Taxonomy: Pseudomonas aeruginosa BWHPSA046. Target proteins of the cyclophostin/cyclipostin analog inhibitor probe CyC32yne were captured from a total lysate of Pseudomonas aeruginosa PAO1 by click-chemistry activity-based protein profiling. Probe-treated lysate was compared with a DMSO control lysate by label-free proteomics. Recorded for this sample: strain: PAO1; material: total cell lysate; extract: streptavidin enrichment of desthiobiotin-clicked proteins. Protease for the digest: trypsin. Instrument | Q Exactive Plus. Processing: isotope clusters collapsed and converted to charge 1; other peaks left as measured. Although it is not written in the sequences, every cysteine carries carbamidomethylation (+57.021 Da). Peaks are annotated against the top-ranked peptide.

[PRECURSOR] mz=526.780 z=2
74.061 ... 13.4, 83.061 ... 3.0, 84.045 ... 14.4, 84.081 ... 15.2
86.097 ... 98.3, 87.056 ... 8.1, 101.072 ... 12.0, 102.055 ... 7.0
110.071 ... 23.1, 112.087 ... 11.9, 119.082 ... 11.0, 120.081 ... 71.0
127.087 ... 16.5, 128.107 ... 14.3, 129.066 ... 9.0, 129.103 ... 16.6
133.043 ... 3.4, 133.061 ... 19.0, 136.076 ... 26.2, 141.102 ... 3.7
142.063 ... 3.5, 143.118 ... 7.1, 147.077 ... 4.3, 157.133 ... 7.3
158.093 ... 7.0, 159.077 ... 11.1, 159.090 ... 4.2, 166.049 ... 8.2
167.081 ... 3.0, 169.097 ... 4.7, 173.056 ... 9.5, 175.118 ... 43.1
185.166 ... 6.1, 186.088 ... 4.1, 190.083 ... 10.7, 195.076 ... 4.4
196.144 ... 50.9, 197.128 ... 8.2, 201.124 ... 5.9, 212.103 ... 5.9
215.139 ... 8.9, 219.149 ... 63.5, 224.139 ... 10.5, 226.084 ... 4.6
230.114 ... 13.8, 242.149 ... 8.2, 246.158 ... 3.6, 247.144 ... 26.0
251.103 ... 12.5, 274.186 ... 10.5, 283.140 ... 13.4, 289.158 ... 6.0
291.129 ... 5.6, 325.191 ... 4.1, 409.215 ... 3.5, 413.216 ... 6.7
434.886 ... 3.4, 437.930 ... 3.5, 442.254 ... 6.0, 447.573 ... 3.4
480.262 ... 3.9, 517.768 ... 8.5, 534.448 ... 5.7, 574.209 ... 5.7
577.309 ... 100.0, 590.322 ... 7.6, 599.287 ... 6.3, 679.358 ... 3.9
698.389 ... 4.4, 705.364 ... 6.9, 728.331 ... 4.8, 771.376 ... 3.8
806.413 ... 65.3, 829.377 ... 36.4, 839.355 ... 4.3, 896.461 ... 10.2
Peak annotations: {"y1": 175.118, "y3": 409.215, "y4": 480.262, "y5": 577.309, "y5^2": 289.158, "y6": 705.364, "y7": 806.413, "b2": 247.144, "y1-NH3": 158.093, "a2": 219.149, "precursor-H2O^2": 517.768, "Imm-T": 74.061, "Imm-Q-NH3": 84.045, "Imm-Q": 101.072, "Imm-R-NH3": 112.087, "Imm-F": 120.081}
Possible peptides:
  FVTQPAFSR, probability 0.85
Modified residues: none
Formula: C49H73N13O13
Calculated monoisotopic mass: 1051.5451 Da
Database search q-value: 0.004
Observed mass: 1051.545 Da
Order taken from the database: F1-V2, F7-S8